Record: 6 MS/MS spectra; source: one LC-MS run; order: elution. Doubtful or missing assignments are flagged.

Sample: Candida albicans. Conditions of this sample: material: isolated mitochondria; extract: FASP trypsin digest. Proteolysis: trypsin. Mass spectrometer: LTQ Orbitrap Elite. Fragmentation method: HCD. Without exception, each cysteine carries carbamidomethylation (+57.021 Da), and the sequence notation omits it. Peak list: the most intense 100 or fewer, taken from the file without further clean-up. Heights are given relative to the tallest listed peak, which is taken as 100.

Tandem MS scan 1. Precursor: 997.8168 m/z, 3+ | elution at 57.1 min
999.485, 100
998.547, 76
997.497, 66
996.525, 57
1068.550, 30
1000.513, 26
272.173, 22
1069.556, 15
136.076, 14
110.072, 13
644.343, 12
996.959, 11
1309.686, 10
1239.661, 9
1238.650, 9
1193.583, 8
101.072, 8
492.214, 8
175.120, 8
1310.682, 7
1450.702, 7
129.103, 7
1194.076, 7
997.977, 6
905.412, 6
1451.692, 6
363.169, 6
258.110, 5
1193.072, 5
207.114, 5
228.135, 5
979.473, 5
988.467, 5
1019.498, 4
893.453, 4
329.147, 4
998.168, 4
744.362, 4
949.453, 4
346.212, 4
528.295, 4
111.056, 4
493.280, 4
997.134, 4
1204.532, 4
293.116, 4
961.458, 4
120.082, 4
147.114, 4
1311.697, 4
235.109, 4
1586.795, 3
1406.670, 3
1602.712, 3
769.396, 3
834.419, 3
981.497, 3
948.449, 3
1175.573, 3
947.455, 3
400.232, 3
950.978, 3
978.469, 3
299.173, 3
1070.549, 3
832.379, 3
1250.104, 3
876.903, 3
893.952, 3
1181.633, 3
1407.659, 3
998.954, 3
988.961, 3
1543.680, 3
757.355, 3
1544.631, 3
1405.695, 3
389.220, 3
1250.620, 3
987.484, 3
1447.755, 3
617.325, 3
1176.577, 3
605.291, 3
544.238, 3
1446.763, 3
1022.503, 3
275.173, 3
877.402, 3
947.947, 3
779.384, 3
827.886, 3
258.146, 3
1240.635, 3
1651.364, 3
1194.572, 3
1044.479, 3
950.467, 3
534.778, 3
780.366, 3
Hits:
  YAQEINAYHN[+0.9840]PNQHAGLPINSEQPQR isolated at M+1 (prob. 65%)
  YAQEINAYHNPNQHAGLPINSEQPQR isolated at M+2 (prob. 15%)
  YAQEINAYHNPN[+0.9840]QHAGLPINSEQPQR isolated at M+1 (prob. 5%)
A deamidated peptide is hard to tell from a heavier isotope of the unmodified one.
What each peak is (first sequence): 1068.550: y9, 1069.556: y9 isotope, 136.076: imm(Y), 110.072: imm(H), 1309.686: y12, 1239.661: y11 isotope, 1238.650: y11, 101.072: imm(Q), 492.214: b4, 175.120: y1, 1310.682: y12 isotope, 905.412: b16++, 363.169: b3, 207.114: a2, 1019.498: y18++, 893.453: y16++, 329.147: internal AQE, 744.362: y6, 528.295: y4, 1311.697: y12 2nd isotope, 235.109: b2, 400.232: y3, 299.173: internal INA, 832.379: b14-H2O++, 1250.104: y22++, 876.903: b15++, 893.952: y16++ isotope, 1181.633: y10, 1405.695: y25-NH3++, 1447.755: y13 isotope, 605.291: b5, 1446.763: y13, 877.402: b15++ isotope, 779.384: y14-NH3++, 534.778: y9++

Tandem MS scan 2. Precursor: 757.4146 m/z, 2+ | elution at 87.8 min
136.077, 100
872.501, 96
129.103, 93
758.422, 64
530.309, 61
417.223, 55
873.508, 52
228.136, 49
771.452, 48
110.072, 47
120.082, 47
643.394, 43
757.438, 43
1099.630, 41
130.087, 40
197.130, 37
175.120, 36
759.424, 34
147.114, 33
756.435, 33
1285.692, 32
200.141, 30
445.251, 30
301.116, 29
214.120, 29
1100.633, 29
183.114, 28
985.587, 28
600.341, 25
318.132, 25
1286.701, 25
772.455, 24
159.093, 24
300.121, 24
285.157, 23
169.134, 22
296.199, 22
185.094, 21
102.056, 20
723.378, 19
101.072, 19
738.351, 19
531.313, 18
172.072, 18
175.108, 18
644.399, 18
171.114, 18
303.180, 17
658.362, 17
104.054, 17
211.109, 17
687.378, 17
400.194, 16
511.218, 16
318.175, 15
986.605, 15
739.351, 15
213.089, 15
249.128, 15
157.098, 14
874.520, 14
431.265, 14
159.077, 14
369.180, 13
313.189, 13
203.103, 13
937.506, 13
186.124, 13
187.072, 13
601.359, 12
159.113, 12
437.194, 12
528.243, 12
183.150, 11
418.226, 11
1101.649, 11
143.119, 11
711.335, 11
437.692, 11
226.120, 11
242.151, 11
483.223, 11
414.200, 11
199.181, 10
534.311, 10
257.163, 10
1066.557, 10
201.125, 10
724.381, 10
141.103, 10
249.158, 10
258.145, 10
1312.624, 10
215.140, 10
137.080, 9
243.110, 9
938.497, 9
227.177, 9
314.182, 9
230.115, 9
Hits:
  INGENLTQIINQR isolated at M+1 (prob. 99%)
What each peak is: 872.501: y7, 530.309: y4, 417.223: y3, 873.508: y7 isotope, 228.136: b2, 771.452: y6, 643.394: y5, 1099.630: y9, 175.120: y1, 1285.692: y11, 200.141: a2, 301.116: internal NGE, 1100.633: y9 isotope, 985.587: y8, 1286.701: y11 isotope, 772.455: y6 isotope, 285.157: b3, 102.056: imm(E), 101.072: imm(Q), 531.313: y4 isotope, 644.399: y5 isotope, 303.180: y2, 211.109: b2-NH3, 400.194: y3-NH3, 511.218: b5-NH3, 528.243: b5, 418.226: y3 isotope, 414.200: b4, 257.163: a3

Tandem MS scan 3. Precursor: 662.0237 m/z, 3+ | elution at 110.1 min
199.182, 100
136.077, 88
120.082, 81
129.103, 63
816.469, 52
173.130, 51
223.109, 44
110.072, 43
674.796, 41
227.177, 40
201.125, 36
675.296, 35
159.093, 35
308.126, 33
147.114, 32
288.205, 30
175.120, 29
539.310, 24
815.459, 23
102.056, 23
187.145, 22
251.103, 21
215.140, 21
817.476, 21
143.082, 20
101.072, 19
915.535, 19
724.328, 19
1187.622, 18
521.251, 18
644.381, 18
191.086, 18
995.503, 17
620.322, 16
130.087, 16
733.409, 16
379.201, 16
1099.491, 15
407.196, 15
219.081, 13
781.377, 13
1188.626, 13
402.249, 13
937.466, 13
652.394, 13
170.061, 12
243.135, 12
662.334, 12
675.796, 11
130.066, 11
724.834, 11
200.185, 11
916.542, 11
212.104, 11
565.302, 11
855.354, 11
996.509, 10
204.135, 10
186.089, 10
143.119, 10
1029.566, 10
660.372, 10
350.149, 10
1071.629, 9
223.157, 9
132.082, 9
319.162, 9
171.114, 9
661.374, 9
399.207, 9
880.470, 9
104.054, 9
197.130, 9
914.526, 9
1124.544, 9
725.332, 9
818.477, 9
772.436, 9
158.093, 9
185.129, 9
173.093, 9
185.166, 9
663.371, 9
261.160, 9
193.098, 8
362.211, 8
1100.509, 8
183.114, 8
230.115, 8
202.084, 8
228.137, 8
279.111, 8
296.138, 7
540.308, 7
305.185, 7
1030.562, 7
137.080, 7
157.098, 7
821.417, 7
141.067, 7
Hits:
  IKDQAIYTIGVSEFVDGK isolated at M+1 (prob. 70%)
What each peak is: 136.077: imm(Y), 120.082: imm(F), 129.103: y1-H2O, 147.114: y1, 102.056: imm(E), 101.072: imm(Q), 130.087: y1-NH3, 781.377: y7, 937.466: y9, 565.302: y5, 204.135: y2, 1029.566: b9-NH3, 319.162: y3, 1030.562: b9-NH3 isotope, 137.080: imm(Y) isotope

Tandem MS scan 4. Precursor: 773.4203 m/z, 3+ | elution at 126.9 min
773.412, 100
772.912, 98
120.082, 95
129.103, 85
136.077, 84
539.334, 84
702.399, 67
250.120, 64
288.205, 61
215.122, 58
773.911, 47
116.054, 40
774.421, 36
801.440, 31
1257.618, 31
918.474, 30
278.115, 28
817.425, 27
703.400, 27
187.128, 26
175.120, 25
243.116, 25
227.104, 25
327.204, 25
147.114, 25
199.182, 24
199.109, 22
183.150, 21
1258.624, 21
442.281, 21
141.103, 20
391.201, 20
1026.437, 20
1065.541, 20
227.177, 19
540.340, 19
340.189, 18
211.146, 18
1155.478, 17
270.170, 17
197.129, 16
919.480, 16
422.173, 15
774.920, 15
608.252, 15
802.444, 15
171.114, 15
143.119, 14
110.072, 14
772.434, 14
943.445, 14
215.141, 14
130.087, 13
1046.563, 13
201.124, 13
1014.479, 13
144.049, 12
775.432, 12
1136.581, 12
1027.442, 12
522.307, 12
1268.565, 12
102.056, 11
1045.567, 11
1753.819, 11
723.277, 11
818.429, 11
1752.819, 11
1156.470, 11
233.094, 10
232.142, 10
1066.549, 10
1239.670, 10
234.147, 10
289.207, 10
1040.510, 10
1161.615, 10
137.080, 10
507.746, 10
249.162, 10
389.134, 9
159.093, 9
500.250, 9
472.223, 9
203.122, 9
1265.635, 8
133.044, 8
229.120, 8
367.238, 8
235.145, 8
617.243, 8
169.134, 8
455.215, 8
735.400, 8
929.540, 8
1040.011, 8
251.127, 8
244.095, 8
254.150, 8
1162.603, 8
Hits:
  LPEINESPVVFYKPIEDLSK isolated at M+1 (prob. 90%)
What each peak is: 120.082: imm(F), 129.103: y1-H2O, 136.077: imm(Y), 801.440: y7, 147.114: y1, 183.150: a2, 340.189: b3, 211.146: b2, 802.444: y7 isotope, 130.087: y1-NH3, 102.056: imm(E), 1239.670: y10, 234.147: y2, 137.080: imm(Y) isotope, 929.540: y8

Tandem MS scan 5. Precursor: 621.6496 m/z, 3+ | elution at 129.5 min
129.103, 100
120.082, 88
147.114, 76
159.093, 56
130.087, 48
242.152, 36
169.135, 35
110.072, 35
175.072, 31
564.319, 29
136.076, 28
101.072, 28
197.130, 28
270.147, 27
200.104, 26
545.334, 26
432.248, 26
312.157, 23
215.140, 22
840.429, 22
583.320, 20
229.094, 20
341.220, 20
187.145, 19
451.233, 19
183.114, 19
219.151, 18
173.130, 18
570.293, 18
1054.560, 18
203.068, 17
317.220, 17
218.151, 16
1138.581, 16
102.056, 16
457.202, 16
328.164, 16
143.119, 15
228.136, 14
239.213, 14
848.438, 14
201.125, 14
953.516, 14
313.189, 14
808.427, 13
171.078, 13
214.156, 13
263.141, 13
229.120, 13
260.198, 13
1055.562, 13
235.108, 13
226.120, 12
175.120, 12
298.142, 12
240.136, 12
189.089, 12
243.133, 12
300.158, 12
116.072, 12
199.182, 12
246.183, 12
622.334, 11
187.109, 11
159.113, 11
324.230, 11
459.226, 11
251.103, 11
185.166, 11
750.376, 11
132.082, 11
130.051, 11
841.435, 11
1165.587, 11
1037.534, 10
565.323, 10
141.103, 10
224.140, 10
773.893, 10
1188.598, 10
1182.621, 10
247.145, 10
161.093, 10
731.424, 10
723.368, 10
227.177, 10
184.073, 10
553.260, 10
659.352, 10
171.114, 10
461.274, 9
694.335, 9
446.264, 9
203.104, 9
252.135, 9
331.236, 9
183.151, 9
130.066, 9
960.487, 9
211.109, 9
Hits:
  DSITEKDLDNWIDAVK isolated at M+1 (prob. 99%)
What each peak is: 129.103: y1-H2O, 147.114: y1, 159.093: imm(W), 130.087: y1-NH3, 175.072: a2, 545.334: y5, 432.248: y4, 203.068: b2, 317.220: y3, 102.056: imm(E), 298.142: b3-H2O, 300.158: internal IDA, 246.183: y2, 159.113: y3++, 773.893: y13++, 1188.598: y10, 723.368: y12++, 960.487: y8

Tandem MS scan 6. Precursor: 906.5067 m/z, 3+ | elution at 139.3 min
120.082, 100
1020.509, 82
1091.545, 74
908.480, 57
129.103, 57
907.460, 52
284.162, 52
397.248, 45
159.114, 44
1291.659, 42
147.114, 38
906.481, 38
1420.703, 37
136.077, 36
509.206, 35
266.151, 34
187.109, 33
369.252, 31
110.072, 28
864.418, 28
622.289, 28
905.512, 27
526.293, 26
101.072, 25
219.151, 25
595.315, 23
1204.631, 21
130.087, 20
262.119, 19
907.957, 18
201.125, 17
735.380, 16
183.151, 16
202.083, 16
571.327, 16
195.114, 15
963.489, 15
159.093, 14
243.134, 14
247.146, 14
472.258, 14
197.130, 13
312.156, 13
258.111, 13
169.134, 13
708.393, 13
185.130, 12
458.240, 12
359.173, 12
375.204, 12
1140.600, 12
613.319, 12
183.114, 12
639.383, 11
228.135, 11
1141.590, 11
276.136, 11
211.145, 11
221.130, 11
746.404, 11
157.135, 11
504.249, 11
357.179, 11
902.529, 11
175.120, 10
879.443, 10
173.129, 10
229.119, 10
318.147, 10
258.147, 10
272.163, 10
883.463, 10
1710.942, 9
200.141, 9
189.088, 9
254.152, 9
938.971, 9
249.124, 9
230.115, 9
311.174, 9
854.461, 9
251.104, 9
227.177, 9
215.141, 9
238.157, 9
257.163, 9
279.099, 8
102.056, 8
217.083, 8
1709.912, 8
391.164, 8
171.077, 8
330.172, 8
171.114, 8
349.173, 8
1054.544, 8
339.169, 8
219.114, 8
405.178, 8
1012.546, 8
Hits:
  VFQEFNIKPIFVISGLHTQLEQK isolated at M+2 (prob. 65%)
What each peak is: 120.082: imm(F), 129.103: y1-H2O, 147.114: y1, 110.072: imm(H), 101.072: imm(Q), 219.151: a2, 130.087: y1-NH3, 247.146: b2, 375.204: b3, 1140.600: y10, 746.404: y6, 504.249: b4, 258.147: y2-NH3, 883.463: y7, 257.163: y2-H2O, 102.056: imm(E)